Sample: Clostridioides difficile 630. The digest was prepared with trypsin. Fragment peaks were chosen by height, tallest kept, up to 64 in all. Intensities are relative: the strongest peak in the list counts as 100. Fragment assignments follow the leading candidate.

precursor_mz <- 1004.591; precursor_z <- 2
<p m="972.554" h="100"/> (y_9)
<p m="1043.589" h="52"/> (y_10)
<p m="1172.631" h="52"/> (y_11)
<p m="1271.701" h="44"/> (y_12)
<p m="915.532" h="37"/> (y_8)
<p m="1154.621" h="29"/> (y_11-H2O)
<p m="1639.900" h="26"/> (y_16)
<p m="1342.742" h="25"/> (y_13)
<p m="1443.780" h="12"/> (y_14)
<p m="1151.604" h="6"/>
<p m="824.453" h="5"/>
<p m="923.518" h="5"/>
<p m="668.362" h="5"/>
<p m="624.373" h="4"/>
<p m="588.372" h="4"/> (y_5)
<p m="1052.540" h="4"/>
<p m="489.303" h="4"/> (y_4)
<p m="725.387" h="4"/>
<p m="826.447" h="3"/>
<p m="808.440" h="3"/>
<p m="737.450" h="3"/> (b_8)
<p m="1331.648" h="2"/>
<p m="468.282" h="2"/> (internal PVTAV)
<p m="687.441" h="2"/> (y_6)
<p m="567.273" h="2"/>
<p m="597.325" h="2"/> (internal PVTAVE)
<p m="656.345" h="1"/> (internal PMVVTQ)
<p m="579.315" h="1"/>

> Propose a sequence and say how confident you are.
{"GVVIPVTAVEAGPMVVTQIK": "90%"}

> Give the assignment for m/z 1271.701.
The peak at m/z 1271.701 is assigned to y_12, which represents the last 12 residues (VEAGPMVVTQIK), charge 1+.